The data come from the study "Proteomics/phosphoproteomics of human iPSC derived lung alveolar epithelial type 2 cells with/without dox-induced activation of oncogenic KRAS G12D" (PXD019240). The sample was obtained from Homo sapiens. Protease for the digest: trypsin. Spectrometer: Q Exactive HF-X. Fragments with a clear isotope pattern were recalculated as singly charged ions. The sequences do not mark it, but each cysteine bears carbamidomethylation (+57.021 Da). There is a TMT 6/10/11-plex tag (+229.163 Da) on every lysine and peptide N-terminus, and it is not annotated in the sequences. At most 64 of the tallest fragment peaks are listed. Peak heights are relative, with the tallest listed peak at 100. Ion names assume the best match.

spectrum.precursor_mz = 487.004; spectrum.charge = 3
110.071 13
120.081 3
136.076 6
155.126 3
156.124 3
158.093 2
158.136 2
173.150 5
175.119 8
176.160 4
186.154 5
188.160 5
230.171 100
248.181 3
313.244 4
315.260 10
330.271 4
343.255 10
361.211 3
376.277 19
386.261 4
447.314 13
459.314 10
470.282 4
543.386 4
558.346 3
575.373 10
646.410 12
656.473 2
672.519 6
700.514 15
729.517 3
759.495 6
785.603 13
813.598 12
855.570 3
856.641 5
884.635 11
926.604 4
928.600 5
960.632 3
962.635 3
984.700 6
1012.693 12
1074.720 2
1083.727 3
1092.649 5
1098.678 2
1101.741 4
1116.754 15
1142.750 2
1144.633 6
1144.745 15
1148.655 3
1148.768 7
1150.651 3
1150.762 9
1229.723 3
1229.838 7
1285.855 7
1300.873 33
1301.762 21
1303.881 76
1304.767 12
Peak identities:
ion	m/z
y(1)+ +K	376.277
y(2)+ +A	447.314
y(3)+ +Q	575.373
y(4)+ +A	646.410
y(5)+ +L	759.495
y(6)+ +K	1116.754
b(1)+ +I	343.255
b(2)+ +K	700.514
b(3)+ +L	813.598
b(4)+ +A	884.635
b(5)+ +Q	1012.693
b(6)+ +A	1083.727
y(3)-NH3+	558.346
a(1)+	315.260
a(2)+	672.519
a(3)+	785.603
a(4)+	856.641
a(5)+	984.700
intact tag	230.171
Rank 1: IKLAQAK
Estimated confidence: 0.99
Also possible: -
Intensity explained: 46%
Bond coverage: 6 of 6
Observed mass: 1457.990 Da